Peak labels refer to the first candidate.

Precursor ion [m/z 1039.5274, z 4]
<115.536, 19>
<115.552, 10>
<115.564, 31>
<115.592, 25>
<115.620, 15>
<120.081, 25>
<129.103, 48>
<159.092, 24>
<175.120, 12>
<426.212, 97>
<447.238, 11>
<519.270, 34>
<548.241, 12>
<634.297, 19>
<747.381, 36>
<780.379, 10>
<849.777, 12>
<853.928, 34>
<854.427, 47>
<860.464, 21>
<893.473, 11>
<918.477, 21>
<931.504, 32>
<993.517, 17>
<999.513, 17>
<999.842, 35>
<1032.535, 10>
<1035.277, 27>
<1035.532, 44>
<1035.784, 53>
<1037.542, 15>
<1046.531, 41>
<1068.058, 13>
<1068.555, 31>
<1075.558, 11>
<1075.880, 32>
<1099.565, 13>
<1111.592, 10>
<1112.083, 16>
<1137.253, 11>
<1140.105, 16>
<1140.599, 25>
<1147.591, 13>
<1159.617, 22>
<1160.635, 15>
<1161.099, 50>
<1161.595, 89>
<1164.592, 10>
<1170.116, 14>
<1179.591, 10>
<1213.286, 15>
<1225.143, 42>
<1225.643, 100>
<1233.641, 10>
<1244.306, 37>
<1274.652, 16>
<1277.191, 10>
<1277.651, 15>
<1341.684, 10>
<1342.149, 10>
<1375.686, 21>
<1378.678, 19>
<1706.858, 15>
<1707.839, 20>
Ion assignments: 120.081 [immonium F]; 159.092 [immonium W]; 175.120 [y1]; 426.212 [b4]; 447.238 [b8²⁺]; 519.270 [y4]; 548.241 [int. PSFTD]; 634.297 [y5]; 747.381 [y6]; 780.379 [b7]; 853.928 [y15²⁺]; 854.427 [y15²⁺ M+1]; 860.464 [y7]; 893.473 [b8]; 918.477 [b17²⁺]; 931.504 [y8]; 999.513 [b27³⁺]; 999.842 [b27³⁺ M+1]; 1035.277 [precursor-NH3⁴⁺]; 1035.532 [precursor-NH3⁴⁺ M+1]; 1035.784 [precursor-NH3⁴⁺ M+2]; 1046.531 [y9]; 1068.058 [b20²⁺]; 1068.555 [b20²⁺ M+1]; 1075.558 [b29³⁺]; 1159.617 [y10]; 1161.099 [b21²⁺]; 1161.595 [b21²⁺ M+1]; 1225.143 [b22²⁺]; 1225.643 [b22²⁺ M+1]; 1274.652 [y11]; 1375.686 [y12]; 1706.858 [y15]
Candidate: RPGDPAWLVADSTLAERELGWKPSFTDIDAIIDSAWR
How sure: strong
Formula: C188H284N50O57
Bond coverage: 17 of 36
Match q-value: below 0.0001
From protein: UDP-glucose 4-epimerase (galE, Q72CC3)
Location: 288-324
Species: Nitratidesulfovibrio vulgaris
Neutral mass: 4154.080 Da

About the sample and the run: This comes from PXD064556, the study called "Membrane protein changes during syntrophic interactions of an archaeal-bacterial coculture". Species listed for the study: Nitratidesulfovibrio vulgaris str. Hildenborough and Methanococcus maripaludis S2. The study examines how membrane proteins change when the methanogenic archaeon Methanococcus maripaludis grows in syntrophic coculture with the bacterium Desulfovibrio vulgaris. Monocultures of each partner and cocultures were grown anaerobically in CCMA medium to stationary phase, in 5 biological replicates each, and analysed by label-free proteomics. Conditions of this sample: material: whole cells; medium: CCMA medium, anaerobic, 37 °C; time: stationary phase. Digestion of the proteins employed trypsin. Instrument: Orbitrap Exploris 480 (fragmentation by HCD).